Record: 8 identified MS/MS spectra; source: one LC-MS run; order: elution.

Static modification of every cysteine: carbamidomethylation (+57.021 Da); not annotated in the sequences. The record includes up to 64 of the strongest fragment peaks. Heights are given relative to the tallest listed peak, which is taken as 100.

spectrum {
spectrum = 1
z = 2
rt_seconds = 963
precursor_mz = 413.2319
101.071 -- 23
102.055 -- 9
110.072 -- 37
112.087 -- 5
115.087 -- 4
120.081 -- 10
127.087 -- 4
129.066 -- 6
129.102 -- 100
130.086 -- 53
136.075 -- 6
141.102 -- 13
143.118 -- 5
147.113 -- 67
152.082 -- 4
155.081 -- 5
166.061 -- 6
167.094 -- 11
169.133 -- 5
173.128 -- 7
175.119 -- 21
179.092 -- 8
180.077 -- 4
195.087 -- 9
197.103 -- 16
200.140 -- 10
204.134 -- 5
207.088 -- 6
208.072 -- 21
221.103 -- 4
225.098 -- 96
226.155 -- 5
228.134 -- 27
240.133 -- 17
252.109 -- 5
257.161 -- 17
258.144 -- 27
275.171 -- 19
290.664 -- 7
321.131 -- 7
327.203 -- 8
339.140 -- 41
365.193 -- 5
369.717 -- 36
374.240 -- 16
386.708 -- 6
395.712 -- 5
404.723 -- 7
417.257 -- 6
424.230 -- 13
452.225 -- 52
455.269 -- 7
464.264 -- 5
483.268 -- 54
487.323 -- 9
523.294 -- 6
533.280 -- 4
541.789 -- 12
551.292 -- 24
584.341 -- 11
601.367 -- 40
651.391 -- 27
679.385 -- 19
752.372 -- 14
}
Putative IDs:
#1 SHNIVQK - 99%
Identified fragments: y1 +K 147.11, y2 +Q 275.17, y3 +V 374.24, y4 +I 487.32, y5 +N 601.37, y6++ +H 369.72, b2 +SH 225.10, b3 +N 339.14, b4 +I 452.23, b5 +V 551.29, y1-H2O 129.10, y1-NH3 130.09, y2-H2O 257.16, y2-NH3 258.14, y5-NH3 584.34, b2-H2O 207.09, b3-H2O 321.13, b5-H2O 533.28, a2 197.10, a4 424.23, a5 523.29, parent-NH3++ 404.72, internal-NI-CO 200.14, internal-NI 228.13, internal-HN 252.11, internal-NIV 327.20, internal-HNI 365.19, internal-HNIV 464.26, imm(Q) 101.07, imm(H) 110.07

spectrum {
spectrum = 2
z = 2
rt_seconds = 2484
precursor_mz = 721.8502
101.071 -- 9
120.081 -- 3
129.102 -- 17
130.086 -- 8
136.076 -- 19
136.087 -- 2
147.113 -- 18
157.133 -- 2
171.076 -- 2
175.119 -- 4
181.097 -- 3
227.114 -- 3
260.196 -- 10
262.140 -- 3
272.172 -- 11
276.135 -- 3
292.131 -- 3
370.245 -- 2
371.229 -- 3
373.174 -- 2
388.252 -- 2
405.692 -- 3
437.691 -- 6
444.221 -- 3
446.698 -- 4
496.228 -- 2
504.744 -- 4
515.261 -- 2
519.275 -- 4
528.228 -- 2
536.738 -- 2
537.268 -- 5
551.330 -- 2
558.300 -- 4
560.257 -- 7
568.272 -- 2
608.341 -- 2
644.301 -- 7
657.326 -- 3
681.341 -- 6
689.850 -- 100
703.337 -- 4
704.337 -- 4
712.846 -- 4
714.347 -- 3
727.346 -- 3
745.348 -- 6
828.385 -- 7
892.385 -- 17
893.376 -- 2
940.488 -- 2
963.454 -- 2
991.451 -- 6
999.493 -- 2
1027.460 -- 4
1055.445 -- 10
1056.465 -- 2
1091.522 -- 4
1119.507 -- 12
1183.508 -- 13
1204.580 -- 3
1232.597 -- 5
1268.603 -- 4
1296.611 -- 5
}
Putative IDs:
#1 SRAEAETM(+15.99)YQIK - 99%
Identified fragments: y1 +K 147.11, y2 +I 260.20, y3 +Q 388.25, y4 +Y 551.33, y8 999.49, b4 444.22, b5 +A 515.26, b6 +E 644.30, b7 +T 745.35, b7++ 373.17, b8 +M(+15.99) 892.39, b8++ 446.70, b9 +Y 1055.45, b9++ 528.23, b10 +Q 1183.51, b11 +I 1296.61, y1-H2O 129.10, y1-NH3 130.09, y3-H2O 370.25, y3-NH3 371.23, y5-NH3 681.34, b2-NH3 227.11, b7-H2O 727.35, b8-CH4SO 828.39, b8-H2O++ 437.69, b9-CH4SO 991.45, b10-CH4SO 1119.51, b11-CH4SO 1232.60, a9 1027.46, a11 1268.60, parent-CH4SO++ 689.85, parent-H2O++ 712.85, imm(Q) 101.07, imm(Y) 136.08

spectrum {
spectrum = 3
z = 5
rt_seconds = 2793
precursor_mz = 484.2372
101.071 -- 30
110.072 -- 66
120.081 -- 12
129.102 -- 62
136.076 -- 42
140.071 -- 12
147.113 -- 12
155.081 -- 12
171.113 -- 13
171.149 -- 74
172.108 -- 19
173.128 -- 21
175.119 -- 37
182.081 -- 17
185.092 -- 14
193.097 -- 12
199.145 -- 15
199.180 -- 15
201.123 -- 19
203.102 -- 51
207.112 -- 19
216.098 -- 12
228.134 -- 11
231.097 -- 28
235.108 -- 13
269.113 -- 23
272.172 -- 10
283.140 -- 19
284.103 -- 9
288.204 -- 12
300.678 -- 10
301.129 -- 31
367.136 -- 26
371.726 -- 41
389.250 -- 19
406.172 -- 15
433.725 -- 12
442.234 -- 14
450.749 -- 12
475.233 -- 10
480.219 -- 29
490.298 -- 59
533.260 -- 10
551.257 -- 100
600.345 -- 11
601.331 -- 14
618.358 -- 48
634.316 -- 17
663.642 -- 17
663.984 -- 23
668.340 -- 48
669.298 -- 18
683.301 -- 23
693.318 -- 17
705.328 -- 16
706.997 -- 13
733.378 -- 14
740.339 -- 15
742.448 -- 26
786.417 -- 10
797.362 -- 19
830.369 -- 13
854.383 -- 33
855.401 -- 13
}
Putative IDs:
#1 VVTESQKEQHSDLDKSSIHSY - 90%
Identified fragments: y1 +Y 182.08, y2 +S 269.11, y3 +H 406.17, y6 +SSI 693.32, y17+++ 663.64, y19+++ +TE 740.34, b2 +VV 199.15, a2 171.15, imm(Q) 101.07, imm(H) 110.07, imm(Y) 136.08
Likely co-fragmented peptide: DNHLAPGQQTTLR (3+, m/z 484.25): y1 175.12, y2 288.20, b3 367.14, y3 389.25, b4 480.22, y4 490.30, b5 551.26, y5 618.36, b7 705.33

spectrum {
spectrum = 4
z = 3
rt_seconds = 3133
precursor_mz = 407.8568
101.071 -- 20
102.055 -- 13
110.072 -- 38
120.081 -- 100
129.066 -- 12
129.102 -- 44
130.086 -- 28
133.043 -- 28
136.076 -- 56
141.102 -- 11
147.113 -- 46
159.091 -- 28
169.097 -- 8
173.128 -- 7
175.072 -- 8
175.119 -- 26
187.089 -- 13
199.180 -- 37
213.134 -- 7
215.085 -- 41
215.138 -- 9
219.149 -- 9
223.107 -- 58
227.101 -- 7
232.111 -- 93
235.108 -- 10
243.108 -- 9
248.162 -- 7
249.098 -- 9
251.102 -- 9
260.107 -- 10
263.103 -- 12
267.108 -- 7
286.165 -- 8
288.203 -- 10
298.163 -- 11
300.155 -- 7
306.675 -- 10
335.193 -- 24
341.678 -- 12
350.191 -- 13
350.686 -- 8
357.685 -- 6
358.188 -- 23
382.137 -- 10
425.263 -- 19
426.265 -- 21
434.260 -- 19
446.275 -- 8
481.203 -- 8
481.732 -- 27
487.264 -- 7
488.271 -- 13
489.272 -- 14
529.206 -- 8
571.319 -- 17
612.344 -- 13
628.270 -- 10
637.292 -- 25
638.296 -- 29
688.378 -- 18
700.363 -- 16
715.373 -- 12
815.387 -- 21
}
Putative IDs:
#1 CVFDEHVSTK - 99%
Identified fragments: y1 +K 147.11, y2 +T 248.16, y3 +S 335.19, y4 +V 434.26, y5 +H 571.32, y5++ 286.17, y6 +E 700.36, y6++ 350.69, y7 +D 815.39, y8++ +F 481.73, b2 +CV 260.11, y1-H2O 129.10, y1-NH3 130.09, y6-H2O++ 341.68, a1 133.04, a2 232.11, internal-DEH 382.14, internal-DEHV 481.20, internal-FDEH 529.21, imm(E) 102.06, imm(H) 110.07, imm(F) 120.08

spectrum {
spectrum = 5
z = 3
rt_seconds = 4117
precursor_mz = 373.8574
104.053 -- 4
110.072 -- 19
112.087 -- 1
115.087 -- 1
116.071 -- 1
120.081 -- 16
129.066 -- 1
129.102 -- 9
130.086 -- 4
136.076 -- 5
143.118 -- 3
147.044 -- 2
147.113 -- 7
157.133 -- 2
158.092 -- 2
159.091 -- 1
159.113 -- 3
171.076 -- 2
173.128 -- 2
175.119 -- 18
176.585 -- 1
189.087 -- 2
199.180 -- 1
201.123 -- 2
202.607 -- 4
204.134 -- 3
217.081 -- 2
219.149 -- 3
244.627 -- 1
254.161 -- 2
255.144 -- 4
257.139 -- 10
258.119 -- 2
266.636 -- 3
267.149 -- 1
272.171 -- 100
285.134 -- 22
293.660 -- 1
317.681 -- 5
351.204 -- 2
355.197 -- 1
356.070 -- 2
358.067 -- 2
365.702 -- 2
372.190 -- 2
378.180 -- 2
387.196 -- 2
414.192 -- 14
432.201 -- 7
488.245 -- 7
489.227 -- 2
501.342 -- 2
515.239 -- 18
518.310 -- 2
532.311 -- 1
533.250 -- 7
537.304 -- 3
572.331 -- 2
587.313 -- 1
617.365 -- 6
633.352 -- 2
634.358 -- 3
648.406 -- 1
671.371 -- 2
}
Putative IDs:
#1 HFFTVTDPR - 99%
Identified fragments: y1 +R 175.12, y2 +P 272.17, y3 +D 387.20, y4 +T 488.25, y4++ 244.63, y5 +V 587.31, b2 +HF 285.13, b3 +F 432.20, b4 +T 533.25, y1-NH3 158.09, y2-H2O 254.16, y2-NH3 255.14, b3-H2O 414.19, b4-H2O 515.24, a2 257.14, internal-TV-CO 173.13, internal-TD-CO 189.09, internal-TV 201.12, internal-TD 217.08, imm(H) 110.07, imm(R-NH3) 112.09, imm(F) 120.08

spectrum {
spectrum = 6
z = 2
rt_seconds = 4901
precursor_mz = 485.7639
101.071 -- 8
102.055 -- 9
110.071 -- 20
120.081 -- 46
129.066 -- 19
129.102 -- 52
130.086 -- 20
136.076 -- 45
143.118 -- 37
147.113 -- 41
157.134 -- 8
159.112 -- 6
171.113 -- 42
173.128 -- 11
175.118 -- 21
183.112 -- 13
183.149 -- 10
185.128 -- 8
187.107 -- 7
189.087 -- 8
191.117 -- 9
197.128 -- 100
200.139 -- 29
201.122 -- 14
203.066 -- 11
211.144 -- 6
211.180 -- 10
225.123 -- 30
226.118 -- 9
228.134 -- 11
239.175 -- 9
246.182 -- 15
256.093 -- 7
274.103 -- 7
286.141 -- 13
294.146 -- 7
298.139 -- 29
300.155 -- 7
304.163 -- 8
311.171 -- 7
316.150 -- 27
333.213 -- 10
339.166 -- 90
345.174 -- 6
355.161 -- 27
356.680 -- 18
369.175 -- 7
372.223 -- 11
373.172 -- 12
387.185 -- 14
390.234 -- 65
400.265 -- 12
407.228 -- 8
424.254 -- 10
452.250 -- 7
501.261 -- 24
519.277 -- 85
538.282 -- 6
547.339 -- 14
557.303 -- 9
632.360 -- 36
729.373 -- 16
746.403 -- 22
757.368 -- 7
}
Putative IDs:
#1 (-17.03)-QINLEGSVK - 99%
Identified fragments: y1 +K 147.11, y2 +V 246.18, y3 +S 333.21, y4 +G 390.23, y5 +E 519.28, y6 +L 632.36, y7 +N 746.40, b2 +(-17.03)-QI 225.12, b3 +N 339.17, b4 +L 452.25, y1-H2O 129.10, y1-NH3 130.09, y4-H2O 372.22, y4-NH3++ 187.11, y5-H2O 501.26, y7-NH3 729.37, a2 197.13, a3 311.17, a4 424.25, internal-IN-CO 200.14, internal-IN 228.13, internal-EGS-H2O 256.09, internal-EGS 274.10, internal-LEG 300.16, internal-EGSV 373.17, internal-LEGS 387.19, imm(Q) 101.07, imm(E) 102.06

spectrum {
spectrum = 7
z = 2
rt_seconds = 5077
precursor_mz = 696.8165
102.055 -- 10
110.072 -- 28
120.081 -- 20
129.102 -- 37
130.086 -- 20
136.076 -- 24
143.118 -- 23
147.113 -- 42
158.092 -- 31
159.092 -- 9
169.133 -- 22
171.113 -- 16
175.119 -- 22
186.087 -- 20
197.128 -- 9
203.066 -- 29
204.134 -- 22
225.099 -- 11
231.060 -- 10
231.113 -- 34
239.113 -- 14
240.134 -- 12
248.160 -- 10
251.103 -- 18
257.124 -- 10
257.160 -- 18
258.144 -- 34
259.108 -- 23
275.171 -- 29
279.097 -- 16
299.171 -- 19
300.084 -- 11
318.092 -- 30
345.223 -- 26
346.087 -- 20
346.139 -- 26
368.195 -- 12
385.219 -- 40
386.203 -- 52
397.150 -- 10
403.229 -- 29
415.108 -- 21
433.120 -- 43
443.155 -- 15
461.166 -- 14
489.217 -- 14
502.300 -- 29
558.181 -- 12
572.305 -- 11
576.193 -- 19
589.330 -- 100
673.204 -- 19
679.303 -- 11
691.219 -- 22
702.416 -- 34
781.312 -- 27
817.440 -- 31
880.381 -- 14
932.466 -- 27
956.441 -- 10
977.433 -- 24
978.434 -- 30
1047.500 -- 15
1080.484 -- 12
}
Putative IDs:
#1 (-17.03)-QFSDDDLSVQQK - 99%
Identified fragments: y1 +K 147.11, y2 +Q 275.17, y3 +Q 403.23, y4 +V 502.30, y5 +S 589.33, y6 +L 702.42, y7 +D 817.44, y8 +D 932.47, y9 +D 1047.50, b2 +(-17.03)-QF 259.11, b3 +S 346.14, b4 +D 461.17, b5 +D 576.19, b6 +D 691.22, y1-H2O 129.10, y1-NH3 130.09, y2-H2O 257.16, y2-NH3 258.14, y3-H2O 385.22, y3-NH3 386.20, y5-NH3 572.31, b4-H2O 443.16, b5-H2O 558.18, b6-H2O 673.20, a2 231.11, internal-SD 203.07, internal-DD 231.06, internal-QQ 257.12, internal-SDD-H2O 300.08, internal-SDD 318.09, internal-DDD 346.09, internal-SDDD 433.12, imm(F) 120.08

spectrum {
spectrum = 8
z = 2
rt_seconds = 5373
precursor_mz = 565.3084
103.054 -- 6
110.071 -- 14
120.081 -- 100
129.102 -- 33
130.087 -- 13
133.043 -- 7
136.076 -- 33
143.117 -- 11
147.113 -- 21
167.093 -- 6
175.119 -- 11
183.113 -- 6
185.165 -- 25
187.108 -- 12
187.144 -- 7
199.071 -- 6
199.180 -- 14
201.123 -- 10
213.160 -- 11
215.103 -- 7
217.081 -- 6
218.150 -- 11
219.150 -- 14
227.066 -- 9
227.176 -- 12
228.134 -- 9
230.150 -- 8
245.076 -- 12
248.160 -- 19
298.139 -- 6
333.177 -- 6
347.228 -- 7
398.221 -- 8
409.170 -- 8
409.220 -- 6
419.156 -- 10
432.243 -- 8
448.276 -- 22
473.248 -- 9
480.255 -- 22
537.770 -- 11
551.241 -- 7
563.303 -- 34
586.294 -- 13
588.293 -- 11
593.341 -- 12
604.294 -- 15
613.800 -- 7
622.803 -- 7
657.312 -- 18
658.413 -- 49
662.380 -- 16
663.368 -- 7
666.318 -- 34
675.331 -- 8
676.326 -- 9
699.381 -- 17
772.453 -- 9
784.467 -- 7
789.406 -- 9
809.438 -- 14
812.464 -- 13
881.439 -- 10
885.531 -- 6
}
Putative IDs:
#1 EDLNPLTSIK - 99%
Identified fragments: y1 +K 147.11, y3 +SI 347.23, y4 +T 448.28, y6 +PL 658.41, y7 +N 772.45, y8 +L 885.53, b2 +ED 245.08, y1-H2O 129.10, y1-NH3 130.09, b2-H2O 227.07, b5-H2O 551.24, a2 217.08

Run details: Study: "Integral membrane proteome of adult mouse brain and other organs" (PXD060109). Sample origin: Mus musculus. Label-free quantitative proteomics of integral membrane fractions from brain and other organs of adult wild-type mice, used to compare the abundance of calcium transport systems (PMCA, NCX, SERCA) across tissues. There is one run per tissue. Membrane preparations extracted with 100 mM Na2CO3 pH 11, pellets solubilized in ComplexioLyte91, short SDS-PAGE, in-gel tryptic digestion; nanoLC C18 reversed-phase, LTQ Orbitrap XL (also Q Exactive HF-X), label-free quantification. Sample details: genotype: wild type; material: bladder; extract: integral membrane fraction (carbonate-extracted); time: adult. Proteolytic enzyme: trypsin.